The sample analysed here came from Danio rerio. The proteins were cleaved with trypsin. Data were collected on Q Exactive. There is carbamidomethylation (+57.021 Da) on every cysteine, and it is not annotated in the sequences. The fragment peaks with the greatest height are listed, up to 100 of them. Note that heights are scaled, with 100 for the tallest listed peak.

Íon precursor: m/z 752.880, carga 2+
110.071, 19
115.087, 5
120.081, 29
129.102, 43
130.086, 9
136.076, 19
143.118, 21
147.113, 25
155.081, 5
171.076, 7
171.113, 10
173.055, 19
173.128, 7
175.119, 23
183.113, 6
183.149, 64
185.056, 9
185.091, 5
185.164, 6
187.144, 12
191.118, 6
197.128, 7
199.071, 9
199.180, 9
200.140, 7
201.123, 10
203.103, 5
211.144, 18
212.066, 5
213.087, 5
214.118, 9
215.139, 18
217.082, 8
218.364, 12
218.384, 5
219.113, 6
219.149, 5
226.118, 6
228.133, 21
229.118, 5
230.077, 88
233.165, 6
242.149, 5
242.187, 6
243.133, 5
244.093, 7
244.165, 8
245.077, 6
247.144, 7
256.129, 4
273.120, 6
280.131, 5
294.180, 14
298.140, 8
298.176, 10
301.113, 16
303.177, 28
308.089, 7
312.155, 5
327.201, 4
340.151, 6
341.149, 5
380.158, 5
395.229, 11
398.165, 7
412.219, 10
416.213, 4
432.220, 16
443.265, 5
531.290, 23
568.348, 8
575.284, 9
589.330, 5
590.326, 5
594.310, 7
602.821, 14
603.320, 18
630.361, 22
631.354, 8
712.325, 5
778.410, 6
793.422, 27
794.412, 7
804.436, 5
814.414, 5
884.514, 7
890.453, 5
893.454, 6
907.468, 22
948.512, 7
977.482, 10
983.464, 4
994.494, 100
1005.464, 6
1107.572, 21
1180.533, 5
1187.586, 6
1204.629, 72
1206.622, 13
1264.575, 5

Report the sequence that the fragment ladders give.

Neutral mass 1503.745 Da (precursor m/z 752.880, 2+).

y fragments, read from the C-terminus, starting with one water and one proton (19.018):
y1 175.119: +156.101 = R
y2 303.177: +128.058 = Q
y3 432.220: +129.043 = E
y4 531.290: +99.070 = V
y5 630.361: +99.071 = V
y6 793.422: +163.061 = Y
y7 907.468: +114.046 = N
y8 994.494: +87.026 = S
y9 1107.572: +113.078 = L/I
y10 1204.629: +97.057 = P
Delta mass, final y ion to intact peptide (MH+): 300.12 = a gap, perhaps H + Y, or N + W

Reading from the N-terminal end, the b series starts at a proton (1.007):
b2 173.055: +172.048 = a gap, perhaps D + G
b3 230.077: +57.022 = G
b4 301.113: +71.036 = A
b5 398.165: +97.052 = P
b? 712.325: +314.160 = a gap, perhaps K + W

Result: [172.048 Da]GAPLSNYVVEQR, incomplete where a mass is shown. Leu and Ile weigh the same, so both are written L.

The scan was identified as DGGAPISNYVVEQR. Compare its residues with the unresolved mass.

DG weighs 172.048, for the gap of 172.048.
Whole peptide: calculated 1503.732 Da, measured 1503.745.

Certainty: 0.90
Peak labels:
- y1, 175.119
- y2, 303.177
- y3, 432.220
- y4, 531.290
- y5, 630.361
- y6, 793.422
- y7, 907.468
- y8, 994.494
- y9, 1107.572
- y10, 1204.629
- y10(2+), 602.821
- b2, 173.055
- b3, 230.077
- b4, 301.113
- b5, 398.165
- b8, 712.325
- y8-17, 977.482
- y10-17, 1187.586
- y10-17(2+), 594.310
- b3-18, 212.066
- b5-18, 380.158
- a4, 273.120
- internal IS-28, 173.128
- internal IS-18, 183.113
- internal PI-28, 183.149
- internal IS, 201.123
- internal PI, 211.144
- internal GAP, 226.118
- internal VE, 229.118
- internal PIS, 298.176
- internal PISN, 412.219
- internal PISNY, 575.284
- Imm-Y, 136.076
- y10(2+) isotope, 603.320